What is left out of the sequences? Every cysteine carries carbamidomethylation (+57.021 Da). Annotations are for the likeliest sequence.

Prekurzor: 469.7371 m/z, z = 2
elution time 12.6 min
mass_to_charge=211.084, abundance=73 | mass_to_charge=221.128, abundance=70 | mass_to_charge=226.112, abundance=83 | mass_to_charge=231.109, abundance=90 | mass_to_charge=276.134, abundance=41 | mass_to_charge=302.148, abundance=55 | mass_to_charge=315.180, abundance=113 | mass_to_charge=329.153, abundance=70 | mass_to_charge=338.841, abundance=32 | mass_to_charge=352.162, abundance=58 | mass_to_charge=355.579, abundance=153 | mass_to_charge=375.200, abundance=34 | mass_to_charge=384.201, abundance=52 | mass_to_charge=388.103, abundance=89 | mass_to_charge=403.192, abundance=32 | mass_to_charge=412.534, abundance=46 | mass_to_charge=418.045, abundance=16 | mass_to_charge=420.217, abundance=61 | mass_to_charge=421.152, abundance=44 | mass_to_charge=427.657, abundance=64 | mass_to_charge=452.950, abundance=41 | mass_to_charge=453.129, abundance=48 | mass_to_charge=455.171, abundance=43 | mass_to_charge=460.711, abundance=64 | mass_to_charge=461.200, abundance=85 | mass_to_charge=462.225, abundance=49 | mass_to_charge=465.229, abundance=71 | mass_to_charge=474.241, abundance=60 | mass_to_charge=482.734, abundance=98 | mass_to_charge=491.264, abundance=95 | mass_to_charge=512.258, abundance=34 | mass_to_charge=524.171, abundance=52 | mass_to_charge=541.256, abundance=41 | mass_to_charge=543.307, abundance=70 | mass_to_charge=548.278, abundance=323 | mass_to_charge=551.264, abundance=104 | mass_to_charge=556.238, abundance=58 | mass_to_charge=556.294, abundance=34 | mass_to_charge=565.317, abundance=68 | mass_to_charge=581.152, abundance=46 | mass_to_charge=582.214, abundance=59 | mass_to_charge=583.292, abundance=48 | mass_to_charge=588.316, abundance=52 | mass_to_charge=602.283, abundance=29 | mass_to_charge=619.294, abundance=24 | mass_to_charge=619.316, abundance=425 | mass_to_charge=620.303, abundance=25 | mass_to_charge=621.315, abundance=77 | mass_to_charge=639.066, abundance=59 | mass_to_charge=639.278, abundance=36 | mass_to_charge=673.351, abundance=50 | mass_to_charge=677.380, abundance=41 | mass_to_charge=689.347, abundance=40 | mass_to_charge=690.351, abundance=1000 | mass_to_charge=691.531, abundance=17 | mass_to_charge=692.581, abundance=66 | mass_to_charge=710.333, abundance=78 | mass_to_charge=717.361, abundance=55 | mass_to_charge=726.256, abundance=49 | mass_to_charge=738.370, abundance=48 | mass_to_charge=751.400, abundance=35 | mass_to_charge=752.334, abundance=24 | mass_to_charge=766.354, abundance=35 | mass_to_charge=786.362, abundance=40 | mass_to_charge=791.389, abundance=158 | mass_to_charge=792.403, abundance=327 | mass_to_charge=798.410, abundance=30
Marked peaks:
y4: 420.22
y5: 491.26
y6: 548.28
y7: 619.32
y8: 690.35
y9: 791.39
y3-H2O: 315.18
y4-NH3: 403.19
y7-NH3: 602.28
b2-H2O: 231.11
b3-H2O: 302.15
a2: 221.13
Candidate: FTAAGASTGR (confidence 99%)
Modified residues: none
Molecular formula: C39H63N13O14
Mass error: -2.2 ppm
Source protein: TonB-dependent outer membrane channel HutA (hutA, A0A0H3CA06)
Location: 92-101
Species: Caulobacter vibrioides
Observed mass: 937.460 Da

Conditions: The origin of the sample is Caulobacter vibrioides NA1000. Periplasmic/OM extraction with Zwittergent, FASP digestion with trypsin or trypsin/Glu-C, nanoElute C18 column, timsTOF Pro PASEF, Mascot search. Sample conditions: strain: NA1000; medium: PYE. Proteolytic enzyme: trypsin. Note that the instrument was timsTOF Pro.